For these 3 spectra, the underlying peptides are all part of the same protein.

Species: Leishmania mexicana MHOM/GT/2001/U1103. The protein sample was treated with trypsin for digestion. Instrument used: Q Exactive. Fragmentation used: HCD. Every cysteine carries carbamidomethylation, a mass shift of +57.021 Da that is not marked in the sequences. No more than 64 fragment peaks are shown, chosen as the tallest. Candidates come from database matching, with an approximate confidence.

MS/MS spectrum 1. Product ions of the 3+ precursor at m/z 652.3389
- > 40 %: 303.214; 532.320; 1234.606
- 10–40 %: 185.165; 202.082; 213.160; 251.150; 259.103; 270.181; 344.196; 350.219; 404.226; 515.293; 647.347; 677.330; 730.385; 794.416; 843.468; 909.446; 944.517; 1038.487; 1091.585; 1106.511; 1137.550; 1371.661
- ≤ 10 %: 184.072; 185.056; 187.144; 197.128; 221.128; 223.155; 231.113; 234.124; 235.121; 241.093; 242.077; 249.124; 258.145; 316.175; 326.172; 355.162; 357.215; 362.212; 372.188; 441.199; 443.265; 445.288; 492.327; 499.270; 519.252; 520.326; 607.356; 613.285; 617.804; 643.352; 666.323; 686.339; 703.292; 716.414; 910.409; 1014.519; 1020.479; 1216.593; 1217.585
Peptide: NSGLVIHPVEDFDSAARK
ID confidence: secure, 99%
Peak identities:
- b2-18, 184.072
- b2-17, 185.056
- int(PV), 197.128
- b2, 202.082
- int(IH-28), 223.155
- b3-18, 241.093
- b3-17, 242.077
- int(IH), 251.150
- int(SGL), 258.145
- b3, 259.103
- int(GLV), 270.181
- y2, 303.214
- int(PVE), 326.172
- int(VIH), 350.219
- b4-17, 355.162
- int(SGLV), 357.215
- b4, 372.188
- int(PVED), 441.199
- y4, 445.288
- y5-17, 515.293
- y5, 532.320
- y11^2+, 617.804
- y6, 647.347
- y12-18^2+, 677.330
- y12^2+, 686.339
- int(PVEDFD), 703.292
- y7, 794.416
- y8, 909.446
- y9-18, 1020.479
- y9, 1038.487
- y10, 1137.550
- y11-18, 1216.593
- y11-17, 1217.585
- y11, 1234.606
- y12, 1371.661
Probable co-eluting peptide: VLFTLSQPDKR (2+, m/z 652.37): b2 213.160, y5 643.352, y6 730.385, y7 843.468, y8 944.517, y9 1091.585

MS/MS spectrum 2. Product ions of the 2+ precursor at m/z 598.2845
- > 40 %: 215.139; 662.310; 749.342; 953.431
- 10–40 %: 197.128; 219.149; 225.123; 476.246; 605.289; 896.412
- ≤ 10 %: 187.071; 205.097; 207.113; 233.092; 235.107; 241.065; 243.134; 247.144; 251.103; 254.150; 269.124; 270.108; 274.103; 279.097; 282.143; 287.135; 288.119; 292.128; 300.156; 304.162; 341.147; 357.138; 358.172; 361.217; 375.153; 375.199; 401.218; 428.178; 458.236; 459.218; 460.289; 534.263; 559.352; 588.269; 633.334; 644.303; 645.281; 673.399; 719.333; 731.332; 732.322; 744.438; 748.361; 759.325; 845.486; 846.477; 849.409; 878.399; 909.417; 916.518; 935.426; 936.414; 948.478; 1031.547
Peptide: ELGFSGETAER
ID confidence: secure, 99%
Peak identities:
- int(GE), 187.071
- int(GF), 205.097
- int(FS-28), 207.113
- a2, 215.139
- b2-18, 225.123
- int(FS), 235.107
- b2, 243.134
- int(GET-18), 270.108
- int(SGE), 274.103
- b3-18, 282.143
- y2-17, 287.135
- int(GET), 288.119
- int(GFS), 292.128
- b3, 300.156
- y2, 304.162
- y3-17, 358.172
- int(SGET), 375.153
- y3, 375.199
- y4-18, 458.236
- y4-17, 459.218
- y4, 476.246
- y5-17, 588.269
- y5, 605.289
- y6-18, 644.303
- y6-17, 645.281
- y6, 662.310
- y7-18, 731.332
- y7-17, 732.322
- y7, 749.342
- y8-18, 878.399
- y8, 896.412
- y9-18, 935.426
- y9-17, 936.414
- y9, 953.431

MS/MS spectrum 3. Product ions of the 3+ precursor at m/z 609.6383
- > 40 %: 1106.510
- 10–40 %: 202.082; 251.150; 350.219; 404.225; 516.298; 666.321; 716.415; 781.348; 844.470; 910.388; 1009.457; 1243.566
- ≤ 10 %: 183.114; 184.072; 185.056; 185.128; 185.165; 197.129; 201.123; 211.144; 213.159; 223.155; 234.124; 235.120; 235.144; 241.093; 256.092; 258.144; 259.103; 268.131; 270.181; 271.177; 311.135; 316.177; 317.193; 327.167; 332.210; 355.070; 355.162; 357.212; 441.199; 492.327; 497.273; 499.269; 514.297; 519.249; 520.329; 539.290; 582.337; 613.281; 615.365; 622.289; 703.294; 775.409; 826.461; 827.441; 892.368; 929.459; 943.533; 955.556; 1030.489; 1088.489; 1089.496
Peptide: NSGLVIHPVEDFDSAAR
ID confidence: secure, 99%
Peak identities:
- b2-18, 184.072
- b2-17, 185.056
- int(LV-28), 185.165
- int(PV), 197.129
- b2, 202.082
- int(LV), 213.159
- int(IH-28), 223.155
- int(HP), 235.120
- b3-18, 241.093
- int(IH), 251.150
- int(SGL), 258.144
- b3, 259.103
- int(GLV), 270.181
- y3, 317.193
- int(VIH), 350.219
- b4-17, 355.162
- int(SGLV), 357.212
- y4, 404.225
- int(PVED), 441.199
- y5, 519.249
- y11-18^2+, 613.281
- y11^2+, 622.289
- y6, 666.321
- int(PVEDFD), 703.294
- y7, 781.348
- y8, 910.388
- y9, 1009.457
- y10, 1106.510
- y11, 1243.566
Probable co-eluting peptide: LAADSVGGSQVQTVPMIR (3+, m/z 610.33): b2 185.128, y4 516.298, y5 615.365, y6 716.415, y7 844.470, y8 943.533

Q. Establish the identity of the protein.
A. Succinate--CoA ligase [ADP-forming] subunit beta, mitochondrial (LMXM_36_2950, E9AT73).

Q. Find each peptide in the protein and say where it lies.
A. ELGFSGETAER (193-203), NSGLVIHPVEDFDSAAR (390-406), NSGLVIHPVEDFDSAARK (390-407).

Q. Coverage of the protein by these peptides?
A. 29 of 413 residues covered (7%).